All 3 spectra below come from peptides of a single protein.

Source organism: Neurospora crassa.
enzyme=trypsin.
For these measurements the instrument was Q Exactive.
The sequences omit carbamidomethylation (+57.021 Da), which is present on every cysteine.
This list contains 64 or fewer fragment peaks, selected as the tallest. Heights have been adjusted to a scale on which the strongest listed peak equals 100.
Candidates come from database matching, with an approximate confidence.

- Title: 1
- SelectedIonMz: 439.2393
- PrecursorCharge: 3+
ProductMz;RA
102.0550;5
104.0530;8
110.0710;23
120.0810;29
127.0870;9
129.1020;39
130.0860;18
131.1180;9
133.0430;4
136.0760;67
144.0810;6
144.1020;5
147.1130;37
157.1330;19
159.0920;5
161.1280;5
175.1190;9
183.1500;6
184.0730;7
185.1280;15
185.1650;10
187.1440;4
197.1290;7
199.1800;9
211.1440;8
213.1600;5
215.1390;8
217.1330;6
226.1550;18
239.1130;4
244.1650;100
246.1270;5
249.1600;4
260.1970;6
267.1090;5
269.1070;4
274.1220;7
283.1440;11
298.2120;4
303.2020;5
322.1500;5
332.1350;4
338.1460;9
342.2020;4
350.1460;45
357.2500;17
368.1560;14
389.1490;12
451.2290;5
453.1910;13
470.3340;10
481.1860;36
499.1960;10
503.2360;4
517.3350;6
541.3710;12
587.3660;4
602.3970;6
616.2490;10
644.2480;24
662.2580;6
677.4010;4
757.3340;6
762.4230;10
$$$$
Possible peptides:
* ETHMYLALLPK - 99%
Ions assigned:
| m/z | ion |
|---|---|
| 244.1650 | y2 |
| 136.0760 | imm Y |
| 350.1460 | b3-H2O |
| 129.1020 | y1-H2O |
| 147.1130 | y1 |
| 481.1860 | b4-H2O |
| 644.2480 | b5-H2O |
| 110.0710 | imm H |
| 157.1330 | int LA-CO |
| 130.0860 | y1-NH3 |
| 226.1550 | y2-H2O |
| 357.2500 | y3 |
| 185.1280 | int LA |
| 368.1560 | b3 |
| 541.3710 | y5 |
| 499.1960 | b4 |
| 470.3340 | y4 |
| 104.0530 | imm M |
| 211.1440 | int LP |
| 757.3340 | b6-H2O |
| 662.2580 | b5 |
| 183.1500 | int LP-CO |
| 102.0550 | a1 |
| 239.1130 | int TH |
| 269.1070 | int HM |
| 298.2120 | int LAL |

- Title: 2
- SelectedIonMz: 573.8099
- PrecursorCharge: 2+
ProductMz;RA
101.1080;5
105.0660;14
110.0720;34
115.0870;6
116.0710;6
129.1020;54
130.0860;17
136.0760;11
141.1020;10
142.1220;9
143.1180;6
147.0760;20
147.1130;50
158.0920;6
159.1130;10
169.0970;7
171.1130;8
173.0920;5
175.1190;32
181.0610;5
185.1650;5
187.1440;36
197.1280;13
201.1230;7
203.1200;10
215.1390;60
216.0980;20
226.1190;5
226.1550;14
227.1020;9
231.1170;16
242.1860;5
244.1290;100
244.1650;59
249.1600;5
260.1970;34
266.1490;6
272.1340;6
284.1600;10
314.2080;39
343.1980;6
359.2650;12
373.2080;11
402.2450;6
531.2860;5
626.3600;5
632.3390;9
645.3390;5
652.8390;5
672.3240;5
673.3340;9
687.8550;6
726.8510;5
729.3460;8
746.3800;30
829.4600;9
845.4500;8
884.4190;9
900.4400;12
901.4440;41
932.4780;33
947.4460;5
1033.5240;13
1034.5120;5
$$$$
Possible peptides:
* ITSVNTELNR - 99%
Ions assigned:
| m/z | ion |
|---|---|
| 215.1390 | b2 |
| 187.1440 | a2 |
| 932.4780 | y8 |
| 175.1190 | y1 |
| 746.3800 | y6 |
| 1033.5240 | y9 |
| 197.1280 | b2-H2O |
| 284.1600 | b3-H2O |
| 632.3390 | y5 |
| 845.4500 | y7 |
| 729.3460 | y6-NH3 |
| 272.1340 | y2-NH3 |
| 402.2450 | y3 |
| 158.0920 | y1-NH3 |
| 531.2860 | y4 |

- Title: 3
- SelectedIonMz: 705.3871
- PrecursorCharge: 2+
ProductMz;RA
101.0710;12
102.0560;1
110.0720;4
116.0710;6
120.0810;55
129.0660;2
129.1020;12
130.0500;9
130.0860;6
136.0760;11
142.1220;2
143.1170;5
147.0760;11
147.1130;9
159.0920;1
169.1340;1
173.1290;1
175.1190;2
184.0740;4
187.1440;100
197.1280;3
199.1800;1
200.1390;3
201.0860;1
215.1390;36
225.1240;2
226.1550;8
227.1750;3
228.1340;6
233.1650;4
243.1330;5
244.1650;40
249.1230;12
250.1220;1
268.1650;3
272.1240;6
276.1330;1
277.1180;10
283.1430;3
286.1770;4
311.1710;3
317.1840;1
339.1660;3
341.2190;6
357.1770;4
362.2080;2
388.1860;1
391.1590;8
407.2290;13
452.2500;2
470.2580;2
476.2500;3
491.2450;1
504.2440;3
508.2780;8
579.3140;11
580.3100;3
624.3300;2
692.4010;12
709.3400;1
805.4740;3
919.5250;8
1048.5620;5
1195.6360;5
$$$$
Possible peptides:
* TLFENLLATYPK - 99%
Ions assigned:
| m/z | ion |
|---|---|
| 187.1440 | a2 |
| 120.0810 | imm F |
| 244.1650 | y2 |
| 215.1390 | b2 |
| 407.2290 | y3 |
| 692.4010 | y6 |
| 129.1020 | y1-H2O |
| 249.1230 | int FE-CO |
| 136.0760 | imm Y |
| 579.3140 | y5 |
| 277.1180 | int FE |
| 147.1130 | y1 |
| 508.2780 | y4 |
| 391.1590 | int FEN |
| 226.1550 | y2-H2O |
| 919.5250 | y8 |
| 341.2190 | int NLL |
| 228.1340 | int NL |
| 130.0860 | y1-NH3 |
| 1195.6360 | y10 |
| 1048.5620 | y9 |
| 357.1770 | int ENL |
| 286.1770 | int LAT |
| 268.1650 | int LAT-H2O |
| 200.1390 | int NL-CO |
| 339.1660 | int ENL-H2O |
| 197.1280 | b2-H2O |
| 504.2440 | int LFEN |
| 227.1750 | int LL |
| 362.2080 | b3 |
| 470.2580 | int ENLL |
| 199.1800 | int LL-CO |
| 102.0560 | imm E |
| 491.2450 | b4 |

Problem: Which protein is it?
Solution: rRNA biogenesis protein RRP5 (NCU06272, Q7SB69).